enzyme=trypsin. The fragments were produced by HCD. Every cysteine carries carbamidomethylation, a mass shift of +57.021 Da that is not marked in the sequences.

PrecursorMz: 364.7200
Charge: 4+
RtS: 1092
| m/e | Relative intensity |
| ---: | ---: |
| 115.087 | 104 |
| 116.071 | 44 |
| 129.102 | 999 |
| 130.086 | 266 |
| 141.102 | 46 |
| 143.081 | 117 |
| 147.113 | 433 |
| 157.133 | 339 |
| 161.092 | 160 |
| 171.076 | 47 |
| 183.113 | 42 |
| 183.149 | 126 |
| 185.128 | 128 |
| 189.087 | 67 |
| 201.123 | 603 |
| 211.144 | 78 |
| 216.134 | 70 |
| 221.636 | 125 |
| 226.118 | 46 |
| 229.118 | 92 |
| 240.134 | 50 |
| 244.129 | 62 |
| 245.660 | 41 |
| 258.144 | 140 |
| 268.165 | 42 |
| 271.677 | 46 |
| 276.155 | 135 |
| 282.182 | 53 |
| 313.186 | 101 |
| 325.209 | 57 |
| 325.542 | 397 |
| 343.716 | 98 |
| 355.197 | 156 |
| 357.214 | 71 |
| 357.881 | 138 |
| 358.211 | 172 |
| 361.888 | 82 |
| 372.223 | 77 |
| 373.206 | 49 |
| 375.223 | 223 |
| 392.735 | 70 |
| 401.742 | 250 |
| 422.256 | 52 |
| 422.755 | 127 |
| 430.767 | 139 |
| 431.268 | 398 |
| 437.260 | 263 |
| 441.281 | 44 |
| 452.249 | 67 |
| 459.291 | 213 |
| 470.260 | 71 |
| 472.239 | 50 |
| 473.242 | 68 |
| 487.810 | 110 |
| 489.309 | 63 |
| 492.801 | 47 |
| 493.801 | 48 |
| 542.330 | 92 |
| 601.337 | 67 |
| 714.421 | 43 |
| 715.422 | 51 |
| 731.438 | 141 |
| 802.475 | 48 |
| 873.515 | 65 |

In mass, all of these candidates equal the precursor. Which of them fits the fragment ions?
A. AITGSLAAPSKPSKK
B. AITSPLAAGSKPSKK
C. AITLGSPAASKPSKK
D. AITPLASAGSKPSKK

It's B: AITSPLAAGSKPSKK. Per candidate, the matched b and y ions number 4 for A, 14 for B, 4 for C and 8 for D.

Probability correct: 99%
Matched peaks: y1-H2O+ at 129.102 | y1-NH3+ at 130.086 | y1+ at 147.113 | a2+ at 157.133 | b2+ at 185.128 | y4-NH3++ at 221.636 | y8+++ at 268.165 | internal PLA at 282.182 | internal SKP at 313.186 | b4-H2O+ at 355.197 | y7-H2O++ at 357.214 | y11+++ at 361.888 | b4+ at 373.206 | y8-H2O++ at 392.735 | y8++ at 401.742 | y9++ at 437.260 | y4-H2O+ at 441.281 | b5-H2O+ at 452.249 | y4+ at 459.291 | b5+ at 470.260 | y10++ at 493.801 | y11++ at 542.330 | y7+ at 731.438 | y8+ at 802.475 | y9+ at 873.515